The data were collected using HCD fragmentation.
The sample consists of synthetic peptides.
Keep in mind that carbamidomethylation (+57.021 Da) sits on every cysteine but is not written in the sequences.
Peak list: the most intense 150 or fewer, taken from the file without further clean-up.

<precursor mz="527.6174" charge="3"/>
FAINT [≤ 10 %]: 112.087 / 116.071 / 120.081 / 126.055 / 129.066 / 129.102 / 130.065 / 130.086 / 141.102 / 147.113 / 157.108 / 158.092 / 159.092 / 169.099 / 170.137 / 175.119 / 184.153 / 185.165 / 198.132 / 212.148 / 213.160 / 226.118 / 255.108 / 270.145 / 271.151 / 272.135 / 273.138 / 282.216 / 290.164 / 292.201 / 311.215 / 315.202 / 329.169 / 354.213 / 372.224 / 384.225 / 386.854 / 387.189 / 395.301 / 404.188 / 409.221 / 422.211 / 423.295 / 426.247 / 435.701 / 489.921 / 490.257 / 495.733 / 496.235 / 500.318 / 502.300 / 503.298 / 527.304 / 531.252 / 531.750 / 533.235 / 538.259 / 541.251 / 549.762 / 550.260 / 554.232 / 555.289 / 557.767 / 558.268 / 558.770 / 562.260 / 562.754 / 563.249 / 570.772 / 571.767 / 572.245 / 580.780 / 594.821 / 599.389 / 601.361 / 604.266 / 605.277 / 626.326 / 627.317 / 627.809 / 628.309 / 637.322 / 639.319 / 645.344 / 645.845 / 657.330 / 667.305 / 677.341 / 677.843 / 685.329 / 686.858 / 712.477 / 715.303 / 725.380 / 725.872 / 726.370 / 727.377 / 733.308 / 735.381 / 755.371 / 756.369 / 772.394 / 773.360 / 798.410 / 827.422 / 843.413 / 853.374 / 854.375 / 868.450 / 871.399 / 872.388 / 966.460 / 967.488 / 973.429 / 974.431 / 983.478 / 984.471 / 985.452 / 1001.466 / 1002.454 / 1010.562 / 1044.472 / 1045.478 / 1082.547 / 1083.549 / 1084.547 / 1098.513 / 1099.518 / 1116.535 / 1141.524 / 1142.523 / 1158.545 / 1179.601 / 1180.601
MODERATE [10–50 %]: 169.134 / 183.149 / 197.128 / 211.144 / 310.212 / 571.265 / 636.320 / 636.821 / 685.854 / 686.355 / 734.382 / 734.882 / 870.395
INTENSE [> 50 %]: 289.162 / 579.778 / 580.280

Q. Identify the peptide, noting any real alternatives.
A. LPVIPATREAEDNR
P(correct): 99%

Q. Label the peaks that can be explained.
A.
| m/z | ion |
|---|---|
| 112.087 | imm(R-NH3) |
| 141.102 | PA-CO internal |
| 157.108 | y1-H2O |
| 158.092 | y1-NH3 |
| 169.099 | PA internal |
| 169.134 | PV-CO internal |
| 170.137 | PV-CO internal M+1 |
| 175.119 | y1 |
| 183.149 | a2 |
| 184.153 | a2 M+1 |
| 185.165 | VI-CO internal |
| 197.128 | PV internal |
| 198.132 | PV internal M+1 |
| 211.144 | b2 |
| 212.148 | b2 M+1 |
| 213.160 | VI internal |
| 270.145 | PAT internal |
| 271.151 | y2-H2O |
| 272.135 | y2-NH3 |
| 273.138 | y2-NH3 M+1 |
| 282.216 | a3 |
| 289.162 | y2 |
| 290.164 | y2 M+1 |
| 292.201 | b3-H2O |
| 310.212 | b3 |
| 311.215 | b3 M+1 |
| 395.301 | a4 |
| 404.188 | y3 |
| 423.295 | b4 |
| 426.247 | PATR internal |
| 489.921 | y13(3+) |
| 490.257 | y13(3+) M+1 |
| 495.733 | y8(2+) |
| 496.235 | y8(2+) M+1 |
| 531.252 | y9(2+) |
| 531.750 | y9(2+) M+1 |
| 533.235 | y4 |
| 555.289 | PATRE internal |
| 570.772 | y10-H2O(2+) |
| 571.265 | y10-NH3(2+) |
| 571.767 | y10-NH3(2+) M+1 |
| 579.778 | y10(2+) |
| 580.280 | y10(2+) M+1 |
| 580.780 | y10(2+) M+2 |
| 604.266 | y5 |
| 626.326 | PATREA internal |
| 627.317 | y11-H2O(2+) |
| 627.809 | y11-NH3(2+) |
| 628.309 | y11-NH3(2+) M+1 |
| 636.320 | y11(2+) |
| 636.821 | y11(2+) M+1 |
| 637.322 | y11(2+) M+2 |
| 677.341 | y12-NH3(2+) |
| 677.843 | y12-NH3(2+) M+1 |
| 685.854 | y12(2+) |
| 686.355 | y12(2+) M+1 |
| 686.858 | y12(2+) M+2 |
| 715.303 | y6-H2O |
| 725.380 | y13-H2O(2+) |
| 725.872 | y13-NH3(2+) |
| 726.370 | y13-NH3(2+) M+1 |
| 733.308 | y6 |
| 734.382 | y13(2+) |
| 734.882 | y13(2+) M+1 |
| 735.381 | y13(2+) M+2 |
| 872.388 | y7-NH3 |
| 973.429 | y8-NH3 |
| 974.431 | y8-NH3 M+1 |
| 1044.472 | y9-NH3 |
| 1045.478 | y9-NH3 M+1 |
| 1141.524 | y10-NH3 |
| 1142.523 | y10-NH3 M+1 |
| 1158.545 | y10 |